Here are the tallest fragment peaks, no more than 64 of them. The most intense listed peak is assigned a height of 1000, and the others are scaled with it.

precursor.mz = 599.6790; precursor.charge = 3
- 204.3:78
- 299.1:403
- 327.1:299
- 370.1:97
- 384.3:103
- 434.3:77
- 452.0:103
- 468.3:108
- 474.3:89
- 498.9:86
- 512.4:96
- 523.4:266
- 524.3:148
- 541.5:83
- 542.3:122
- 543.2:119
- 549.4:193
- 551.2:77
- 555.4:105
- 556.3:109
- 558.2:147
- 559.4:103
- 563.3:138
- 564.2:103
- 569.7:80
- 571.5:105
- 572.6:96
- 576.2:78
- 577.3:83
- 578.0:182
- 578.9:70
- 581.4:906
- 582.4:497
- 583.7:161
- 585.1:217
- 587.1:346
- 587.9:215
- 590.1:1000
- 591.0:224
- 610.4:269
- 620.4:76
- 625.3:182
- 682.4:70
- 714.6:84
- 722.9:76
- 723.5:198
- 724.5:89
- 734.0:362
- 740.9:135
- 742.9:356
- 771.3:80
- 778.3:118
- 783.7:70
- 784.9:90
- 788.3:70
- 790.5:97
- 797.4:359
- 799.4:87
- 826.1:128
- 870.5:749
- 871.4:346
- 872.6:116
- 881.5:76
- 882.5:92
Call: GAAIGAAIGTAVGAGTGALIGK
Reliability: 90%
Mods: none
Elemental formula: C78H137N23O25
Matched intensity: 29%
Bonds covered: 11 of 21
Observed mass: 1796.015 Da
Marked peaks: y2 204.3; y3-H2O 299.1; b5 370.1; b7 512.4; y6 or y13++ 558.2; b15++ 569.7; y14++ 587.1; b16++ 620.4; b8 625.3; b9 682.4; y17++ 714.6; b19++ 740.9; y18++ 742.9; b20++ 797.4; y19++ 799.4; b21++ or y20-H2O++ 826.1; y21++ 870.5

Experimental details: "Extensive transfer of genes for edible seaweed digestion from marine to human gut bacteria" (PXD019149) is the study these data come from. Sample origin: Bacteroides thetaiotaomicron. Experimental condition: strain: 3731. The proteins had been digested by trypsin. Instrument: LTQ Orbitrap Classic. Fragments were measured at unit resolution, so match them within 0.5 m/z.